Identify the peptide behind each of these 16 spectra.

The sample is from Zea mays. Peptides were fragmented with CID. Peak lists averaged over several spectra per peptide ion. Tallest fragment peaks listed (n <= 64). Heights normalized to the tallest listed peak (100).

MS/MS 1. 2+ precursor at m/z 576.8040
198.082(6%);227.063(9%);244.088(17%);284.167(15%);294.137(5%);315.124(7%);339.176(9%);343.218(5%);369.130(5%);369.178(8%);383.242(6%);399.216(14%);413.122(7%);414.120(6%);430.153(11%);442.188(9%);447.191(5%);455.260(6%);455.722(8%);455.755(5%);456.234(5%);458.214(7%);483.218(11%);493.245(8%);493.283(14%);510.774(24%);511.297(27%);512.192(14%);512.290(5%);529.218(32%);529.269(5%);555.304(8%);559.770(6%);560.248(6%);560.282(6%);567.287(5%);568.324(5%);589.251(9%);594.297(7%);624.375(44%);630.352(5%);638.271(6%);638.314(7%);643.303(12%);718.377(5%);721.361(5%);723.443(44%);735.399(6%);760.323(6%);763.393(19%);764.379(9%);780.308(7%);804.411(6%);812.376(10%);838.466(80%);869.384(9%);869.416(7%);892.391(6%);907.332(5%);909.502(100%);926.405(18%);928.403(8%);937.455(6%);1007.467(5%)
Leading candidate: DQADVLQVHK
ID confidence: very high, 99%
Could also be: none close
Annotation:
y8+ 909.502
y7+ 838.466
y5+ 624.375
y6+ 723.443
b5+ 529.218
y4+ 511.297
y9-NH3++ 510.774
b2+ 244.088
y2+ 284.167
int. ADVL 399.216
y4-H2O+ 493.283
b5-NH3+ 512.192
b4+ 430.153
b2-NH3+ 227.063
b3+ 315.124
b8+ 869.416
b4-NH3+ 413.122
y3+ 383.242
y8++ 455.260
y8++ 13C 455.755
int. DVLQ 456.234

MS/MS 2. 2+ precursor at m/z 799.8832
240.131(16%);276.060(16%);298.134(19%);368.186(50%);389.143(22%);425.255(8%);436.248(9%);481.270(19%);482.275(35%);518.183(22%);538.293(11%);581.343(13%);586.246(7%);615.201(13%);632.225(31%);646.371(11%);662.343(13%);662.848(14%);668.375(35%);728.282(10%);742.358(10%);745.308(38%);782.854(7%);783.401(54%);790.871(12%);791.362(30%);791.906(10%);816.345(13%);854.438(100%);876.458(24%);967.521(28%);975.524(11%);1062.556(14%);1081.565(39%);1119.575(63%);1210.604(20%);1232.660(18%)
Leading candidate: DC[+57.0215]LENLADSVGHLR
ID confidence: very high, 99%
Could also be: none close
Annotation:
y8+ 854.438
y7+ 783.401
y10+ 1081.565
b6+ 745.308
y4+ 482.275
y6+ 668.375
b5+ 632.225
p-NH3++ 791.362
y9+ 967.521
b3+ 389.143
b4+ 518.183
y11+ 1210.604
b2+ 276.060
y12++ 13C 662.848
b5-NH3+ 615.201
y12++ 662.343
b7+ 816.345
y5+ 581.343
p-H2O++ 790.871
y13++ 742.358
b6-NH3+ 728.282
y3+ 425.255

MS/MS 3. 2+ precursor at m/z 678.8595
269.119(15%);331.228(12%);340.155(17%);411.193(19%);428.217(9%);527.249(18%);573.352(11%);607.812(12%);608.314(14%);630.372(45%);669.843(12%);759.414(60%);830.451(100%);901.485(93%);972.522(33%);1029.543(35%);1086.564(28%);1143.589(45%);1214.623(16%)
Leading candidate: AAAGGGAAAEGLEIAK
ID confidence: very high, 99%
Could also be: none close
Annotation:
y8+ 830.451
y9+ 901.485
y7+ 759.414
y6+ 630.372
y13+ 1143.589
y11+ 1029.543
y10+ 972.522
y12+ 1086.564
b8+ 527.249
y14+ 1214.623
y14++ 13C 608.314
p-H2O++ 669.843
y14++ 607.812
y3+ 331.228
y5+ 573.352

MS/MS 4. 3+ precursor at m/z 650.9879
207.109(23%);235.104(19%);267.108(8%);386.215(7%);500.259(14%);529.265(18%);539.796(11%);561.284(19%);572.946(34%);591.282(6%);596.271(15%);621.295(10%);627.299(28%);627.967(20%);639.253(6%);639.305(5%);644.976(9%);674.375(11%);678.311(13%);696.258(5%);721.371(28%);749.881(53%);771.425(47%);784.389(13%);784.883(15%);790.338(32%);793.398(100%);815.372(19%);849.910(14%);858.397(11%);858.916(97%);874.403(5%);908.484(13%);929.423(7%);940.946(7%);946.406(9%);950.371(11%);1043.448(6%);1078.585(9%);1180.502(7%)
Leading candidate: AYMSGPEHGIHPLANATGK
ID confidence: very high, 99%
Could also be: none close
Annotation:
y16++ 793.398
y17++ 858.916
y15++ 749.881
y8+ 771.425
y17+++ 572.946
y14++ 721.371
y18+++ 627.299
a2+ 207.109
b2+ 235.104
b16-NH3++ 815.372
y16+++ 529.265
y16-NH3++ 784.883
y17-H2O++ 849.910
y16-H2O++ 784.389
y9+ 908.484
y7+ 674.375
y11++ 539.796
y11+ 1078.585
p-H2O+++ 644.976
int. EH 267.108
b11+ 1180.502
y8++ 386.215
b10+ 1043.448
b17++ 874.403

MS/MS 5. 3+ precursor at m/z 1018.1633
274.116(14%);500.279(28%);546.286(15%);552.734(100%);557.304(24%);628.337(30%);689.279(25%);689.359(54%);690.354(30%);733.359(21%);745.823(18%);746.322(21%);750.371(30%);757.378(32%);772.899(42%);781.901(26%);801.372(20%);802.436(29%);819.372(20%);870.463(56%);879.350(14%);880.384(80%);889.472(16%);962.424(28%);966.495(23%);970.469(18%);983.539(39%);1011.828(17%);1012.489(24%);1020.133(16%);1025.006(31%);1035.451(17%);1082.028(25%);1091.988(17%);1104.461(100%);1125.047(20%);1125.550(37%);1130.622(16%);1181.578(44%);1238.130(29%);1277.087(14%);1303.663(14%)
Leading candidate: AMALLGAEILFYPTAIGSEPQDC[+57.0215]NLDSR
ID confidence: high, 90%
Could also be: none close
Annotation:
y9+ 1104.461
y9++ 552.734
y16++ 880.384
b9+ 870.463
b10+ 983.539
b8+ 757.378
b7+ 628.337
b5+ 500.279
y12++ 689.279
p-NH3+++ 1012.489
b6+ 557.304
y6-H2O+ 746.322
y13++ 745.823
y18++ 1035.451
y19++ 1091.988
b11+ 1130.622
y7+ 879.350
b3+ 274.116
y23++ 1277.087

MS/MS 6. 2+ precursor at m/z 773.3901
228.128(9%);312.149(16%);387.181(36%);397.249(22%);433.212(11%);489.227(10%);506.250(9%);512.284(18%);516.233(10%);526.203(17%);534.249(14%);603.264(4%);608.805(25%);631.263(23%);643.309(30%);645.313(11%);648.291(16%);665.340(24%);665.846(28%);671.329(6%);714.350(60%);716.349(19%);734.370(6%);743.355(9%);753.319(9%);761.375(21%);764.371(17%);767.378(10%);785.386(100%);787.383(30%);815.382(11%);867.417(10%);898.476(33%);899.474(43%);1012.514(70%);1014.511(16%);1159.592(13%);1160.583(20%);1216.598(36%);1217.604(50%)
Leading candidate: DTIGFNLAAMDHIK
ID confidence: very high, 99%
Could also be: none close
Annotation:
y7+ 785.386
y9+ 1012.514
y6+ 714.350
y11+ 13C 1217.604
y11+ 1216.598
b4+ 387.181
y8+ 898.476
y5+ 643.309
y12++ 13C 665.846
y11++ 608.805
y12++ 665.340
b6-NH3+ 631.263
y3+ 397.249
b7+ 761.375
y4+ 512.284
p-H2O++ 764.371
b6+ 648.291
b3-H2O+ 312.149
b5+ 534.249
y10+ 1159.592
b8-NH3+ 815.382
y7-H2O+ 767.378
b5-H2O+ 516.233
int. NL 228.128
b7-H2O+ 743.355
a5+ 506.250

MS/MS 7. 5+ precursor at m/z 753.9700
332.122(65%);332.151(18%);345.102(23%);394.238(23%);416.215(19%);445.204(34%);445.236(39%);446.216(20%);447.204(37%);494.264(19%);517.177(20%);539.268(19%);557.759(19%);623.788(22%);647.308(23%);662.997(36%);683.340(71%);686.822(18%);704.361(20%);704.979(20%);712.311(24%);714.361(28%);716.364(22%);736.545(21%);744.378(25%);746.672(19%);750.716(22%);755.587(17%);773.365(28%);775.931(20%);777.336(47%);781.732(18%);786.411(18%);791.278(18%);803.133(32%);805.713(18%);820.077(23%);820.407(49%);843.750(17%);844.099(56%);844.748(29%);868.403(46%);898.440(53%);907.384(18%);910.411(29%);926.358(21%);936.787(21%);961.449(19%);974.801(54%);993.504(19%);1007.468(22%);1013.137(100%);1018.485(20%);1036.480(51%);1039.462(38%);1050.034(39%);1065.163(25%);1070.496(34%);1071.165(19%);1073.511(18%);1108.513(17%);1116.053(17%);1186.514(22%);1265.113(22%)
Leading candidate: AMELLTADNDYADIMLHEERPNLGGISIEELHR
ID confidence: high, 90%
Could also be: none close
Annotation:
y5+ 683.340
b3+ 332.122
y27+++ 1036.480
y21+++ 13C 820.407
y18++ 1050.034
b4+ 445.204
y21+++ 820.077
y22++ 1265.113
y17++ 993.504
y20+++ 781.732
y22+++ 843.750

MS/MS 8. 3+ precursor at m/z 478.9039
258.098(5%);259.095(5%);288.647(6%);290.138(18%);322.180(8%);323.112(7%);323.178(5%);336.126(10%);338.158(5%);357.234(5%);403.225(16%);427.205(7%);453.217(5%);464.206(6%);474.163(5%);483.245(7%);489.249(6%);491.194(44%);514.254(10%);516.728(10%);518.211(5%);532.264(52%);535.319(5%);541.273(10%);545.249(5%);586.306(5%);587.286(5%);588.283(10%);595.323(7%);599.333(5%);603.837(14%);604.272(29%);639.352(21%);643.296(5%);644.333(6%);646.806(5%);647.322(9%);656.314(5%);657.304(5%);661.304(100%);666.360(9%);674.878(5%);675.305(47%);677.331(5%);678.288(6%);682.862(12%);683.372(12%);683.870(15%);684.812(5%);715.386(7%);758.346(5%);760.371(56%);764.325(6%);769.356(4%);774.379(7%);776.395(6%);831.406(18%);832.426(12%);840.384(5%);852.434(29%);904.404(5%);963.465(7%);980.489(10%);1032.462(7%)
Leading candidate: DTHHIAVEELDR
ID confidence: very high, 99%
Could also be: none close
Annotation:
y5+ 661.304
y6+ 760.371
y4+ 532.264
b6+ 675.305
b4+ 491.194
b5+ 604.272
y2+ 290.138
y7+ 831.406
y3+ 403.225
y4-H2O+ 514.254
b9++ 516.728
b3-H2O+ 336.126
y9++ 541.273
a6+ 647.322
int. HIA 322.180
b9+ 1032.462
b7+ 774.379
int. THHI 489.249
b6-H2O+ 657.304
b6++ 338.158
y5-H2O+ 643.296

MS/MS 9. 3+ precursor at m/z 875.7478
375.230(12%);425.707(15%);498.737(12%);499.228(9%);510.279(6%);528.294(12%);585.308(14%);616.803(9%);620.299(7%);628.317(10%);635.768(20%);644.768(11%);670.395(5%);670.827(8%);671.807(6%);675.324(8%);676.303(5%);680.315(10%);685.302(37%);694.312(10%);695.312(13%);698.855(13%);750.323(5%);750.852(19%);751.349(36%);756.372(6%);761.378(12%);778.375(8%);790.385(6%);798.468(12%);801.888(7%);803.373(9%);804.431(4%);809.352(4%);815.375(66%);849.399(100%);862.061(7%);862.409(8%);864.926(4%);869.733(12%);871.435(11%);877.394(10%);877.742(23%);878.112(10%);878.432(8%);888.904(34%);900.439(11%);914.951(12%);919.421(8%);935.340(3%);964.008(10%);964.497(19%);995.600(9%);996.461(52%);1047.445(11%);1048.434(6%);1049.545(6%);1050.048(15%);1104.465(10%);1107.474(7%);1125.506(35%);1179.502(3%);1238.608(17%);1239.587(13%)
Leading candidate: C[+57.0215]RPLFEDEGPSVLEFPDDFSIR
ID confidence: high, 90%
Could also be: none close
Annotation:
y7+ 849.399
b14++ 815.375
y8+ 996.461
b12-H2O++ 685.302
y9+ 1125.506
b15++ 888.904
b11-H2O++ 635.768
b13++ 750.852
y13++ 761.378
y8++ 498.737
y3+ 375.230
p-H2O+++ 869.733
b8+ 1047.445
b11++ 644.768
b12++ 694.312
b9+ 1104.465
b6+ 803.373
y5-NH3+ 620.299
b8+ 13C 1048.434

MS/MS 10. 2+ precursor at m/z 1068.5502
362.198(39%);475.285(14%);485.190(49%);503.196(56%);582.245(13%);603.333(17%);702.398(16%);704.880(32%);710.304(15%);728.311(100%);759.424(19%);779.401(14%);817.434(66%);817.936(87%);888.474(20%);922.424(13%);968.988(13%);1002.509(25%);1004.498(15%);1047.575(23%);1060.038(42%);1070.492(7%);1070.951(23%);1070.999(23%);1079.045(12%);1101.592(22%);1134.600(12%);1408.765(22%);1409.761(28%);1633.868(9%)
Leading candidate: AQSSEPQPPLVNEGVGAITNK
ID confidence: very high, 99%
Could also be: none close
Annotation:
b7+ 728.311
y16++ 13C 817.936
y16++ 817.434
b5+ 503.196
b5-H2O+ 485.190
p-NH3++ 1060.038
y3+ 362.198
y14++ 704.880
y14+ 13C 1409.761
y10+ 1002.509
y11+ 1101.592
y14+ 1408.765
y9+ 888.474
y8+ 759.424
y6+ 603.333
y7+ 702.398
b7-H2O+ 710.304
y4+ 475.285
b6-H2O+ 582.245
b9+ 922.424
y19++ 968.988
y16+ 1633.868

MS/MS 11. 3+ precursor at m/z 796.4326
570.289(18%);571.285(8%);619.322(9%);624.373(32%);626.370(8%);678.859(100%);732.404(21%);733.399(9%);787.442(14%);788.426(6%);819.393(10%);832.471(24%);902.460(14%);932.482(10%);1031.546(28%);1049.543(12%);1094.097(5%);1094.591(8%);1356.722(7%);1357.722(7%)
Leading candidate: AEPPPPMVLVPPLFDYPPIAAR
ID confidence: high, 90%
Could also be: none close
Annotation:
y12++ 678.859
y6+ 624.373
b10+ 1031.546
int. PPLFD 570.289
y7+ 787.442
y8+ 902.460
y9+ 1049.543
b8+ 819.393
b9+ 932.482
int. PPPPMV 619.322
y20++ 13C 1094.591
b6-H2O+ 571.285
y12+ 13C 1357.722
y12+ 1356.722
y20++ 1094.097

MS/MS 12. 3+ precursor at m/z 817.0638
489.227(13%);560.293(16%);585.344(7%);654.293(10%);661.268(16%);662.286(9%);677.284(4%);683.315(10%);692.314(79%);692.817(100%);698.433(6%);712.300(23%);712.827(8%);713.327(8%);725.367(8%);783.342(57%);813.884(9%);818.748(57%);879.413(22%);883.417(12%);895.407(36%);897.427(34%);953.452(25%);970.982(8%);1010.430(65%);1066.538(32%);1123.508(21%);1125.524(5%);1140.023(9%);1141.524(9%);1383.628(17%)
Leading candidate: AVPDAEAIDALPYIDGDYGDAAVK
ID confidence: high, 90%
Could also be: none close
Annotation:
y13++ 13C 692.817
y13++ 692.314
y10+ 1010.430
y9+ 895.407
b11+ 1066.538
b10+ 953.452
y11+ 1123.508
y13+ 1383.628
y6+ 560.293
int. PYIDGD 661.268
int. PYID 489.227
y13-H2O++ 683.315
b7+ 654.293
y22++ 1140.023

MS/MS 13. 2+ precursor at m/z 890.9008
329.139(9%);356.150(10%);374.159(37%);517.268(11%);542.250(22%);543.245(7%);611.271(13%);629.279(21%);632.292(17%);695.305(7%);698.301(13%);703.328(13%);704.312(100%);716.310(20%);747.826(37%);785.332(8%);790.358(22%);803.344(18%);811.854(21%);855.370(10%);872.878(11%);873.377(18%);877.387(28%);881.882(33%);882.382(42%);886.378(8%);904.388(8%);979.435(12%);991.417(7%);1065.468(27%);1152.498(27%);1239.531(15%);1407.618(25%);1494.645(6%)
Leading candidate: ASQSPASSSTSSADDNLR
ID confidence: very high, 99%
Could also be: none close
Annotation:
y14++ 704.312
p-NH3++ 882.382
b4+ 374.159
y15++ 747.826
p-H2O++ 881.882
y8+ 877.387
y11+ 1152.498
y10+ 1065.468
y14+ 1407.618
b6+ 542.250
y7+ 790.358
y16++ 811.854
b7+ 629.279
b8+ 716.310
b9+ 803.344
y5+ 632.292
y12+ 1239.531
b8-H2O+ 698.301
y6+ 703.328
b7-H2O+ 611.271
y4+ 517.268
y17++ 855.370
b4-H2O+ 356.150
b9-H2O+ 785.332
b10+ 904.388
b10-H2O+ 886.378
b11+ 991.417
b6+ 13C 543.245
y14-H2O++ 695.305
y15+ 1494.645

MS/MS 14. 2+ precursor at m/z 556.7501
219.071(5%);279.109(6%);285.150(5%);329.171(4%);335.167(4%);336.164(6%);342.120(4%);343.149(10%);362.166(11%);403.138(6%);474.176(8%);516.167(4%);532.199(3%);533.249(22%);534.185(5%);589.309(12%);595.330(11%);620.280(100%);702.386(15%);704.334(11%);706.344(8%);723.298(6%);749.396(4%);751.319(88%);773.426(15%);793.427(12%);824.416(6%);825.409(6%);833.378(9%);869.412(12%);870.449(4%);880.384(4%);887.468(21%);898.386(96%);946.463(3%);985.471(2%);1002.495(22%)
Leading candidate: DVFMSADEAK
ID confidence: high, 90%
Could also be: none close
Annotation:
y6+ 620.280
y8+ 898.386
y7+ 751.319
y5+ 533.249
b3+ 362.166
int. SADE 403.138
int. FM 279.109

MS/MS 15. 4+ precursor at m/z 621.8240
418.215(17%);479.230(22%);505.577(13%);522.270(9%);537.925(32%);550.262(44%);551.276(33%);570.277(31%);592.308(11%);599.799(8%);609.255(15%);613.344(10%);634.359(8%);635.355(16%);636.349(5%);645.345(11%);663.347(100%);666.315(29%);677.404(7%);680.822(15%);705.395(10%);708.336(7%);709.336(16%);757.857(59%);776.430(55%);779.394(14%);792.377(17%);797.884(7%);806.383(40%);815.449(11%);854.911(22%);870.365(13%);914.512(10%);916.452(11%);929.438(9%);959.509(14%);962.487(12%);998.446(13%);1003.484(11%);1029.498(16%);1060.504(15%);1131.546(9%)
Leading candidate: AAGHAAALIPPPGSAAAGSHLDAFASR
ID confidence: very high, 99%
Could also be: none close
Annotation:
b8+ 663.347
y16++ 757.857
b9+ 776.430
b7+ 550.262
y17++ 806.383
y17+++ 537.925
y18+++ 570.277
y6+ 666.315
b6+ 479.230
y18++ 854.911
y15++ 709.336
a8+ 635.355
y14++ 680.822
y10+ 1060.504
y7+ 779.394
y16+++ 505.577
y8+ 916.452
y9+ 1003.484
a7+ 522.270
y11+ 1131.546
y17-NH3++ 797.884
a8+ 13C 636.349

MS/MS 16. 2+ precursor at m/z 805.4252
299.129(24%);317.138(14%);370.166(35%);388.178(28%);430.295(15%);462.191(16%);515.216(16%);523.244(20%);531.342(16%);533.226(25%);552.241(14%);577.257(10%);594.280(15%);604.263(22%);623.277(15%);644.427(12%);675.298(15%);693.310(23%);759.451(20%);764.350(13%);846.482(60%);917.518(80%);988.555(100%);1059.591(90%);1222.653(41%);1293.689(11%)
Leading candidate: AASSAYAAASDLTLVAK
ID confidence: very high, 99%
Could also be: none close
Annotation:
y10+ 988.555
y11+ 1059.591
y9+ 917.518
y8+ 846.482
y12+ 1222.653
b5-H2O+ 370.166
b5+ 388.178
b6-H2O+ 533.226
b4-H2O+ 299.129
b8+ 693.310
b7-H2O+ 604.263
y7+ 759.451
y5+ 531.342
y4+ 430.295
b8-H2O+ 675.298
b4+ 317.138
b9+ 764.350
y6+ 644.427
y13+ 1293.689